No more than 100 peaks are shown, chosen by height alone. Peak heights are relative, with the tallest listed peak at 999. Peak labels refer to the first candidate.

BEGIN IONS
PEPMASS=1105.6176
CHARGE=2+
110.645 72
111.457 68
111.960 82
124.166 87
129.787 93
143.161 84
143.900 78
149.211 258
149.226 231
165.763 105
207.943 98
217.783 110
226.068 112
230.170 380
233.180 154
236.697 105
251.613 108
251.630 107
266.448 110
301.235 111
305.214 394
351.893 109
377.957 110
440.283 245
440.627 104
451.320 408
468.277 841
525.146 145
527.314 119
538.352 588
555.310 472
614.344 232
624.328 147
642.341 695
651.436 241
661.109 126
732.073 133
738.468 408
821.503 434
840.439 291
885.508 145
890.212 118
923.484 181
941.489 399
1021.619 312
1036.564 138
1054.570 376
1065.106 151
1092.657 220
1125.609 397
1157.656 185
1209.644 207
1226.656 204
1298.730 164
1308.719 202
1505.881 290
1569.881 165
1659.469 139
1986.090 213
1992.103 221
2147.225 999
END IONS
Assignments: 451.320: y1, 538.352: y2, 651.436: y3, 738.468: y4, 885.508: y5, 468.277: b1, 555.310: b2, 642.341: b3, 840.439: b5, 941.489: b6, 1054.570: b7, 1125.609: b8, 1226.656: b9, 821.503: y5-CH4SO, 1021.619: y7-CH4SO, 1092.657: y8-CH4SO, 624.328: b3-H2O, 923.484: b6-H2O, 1036.564: b7-H2O, 440.283: a1, 527.314: a2, 614.344: a3, 305.214: intact tag
Plausible peptides: {"(+304.21)-YSSPTTIATVM(+15.99)SLSK(+304.21)": "very high"}
Formula: C85[13C]14H166N18[15N]4O31S
Theoretical neutral mass: 2209.2161 Da
Precursor error: +2.0 ppm
Share of listed intensity explained: 55%
Backbone bonds with an ion: 13 of 14
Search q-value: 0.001

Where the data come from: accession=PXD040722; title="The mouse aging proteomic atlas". The sample was taken from Mus musculus. Sample details: strain: C57BL/6J; genotype: wild type; mixed in run: ages 6, 15, 24 and 30 months. Proteins were cut into peptides with trypsin. The instrument in this experiment was Orbitrap Fusion Lumos.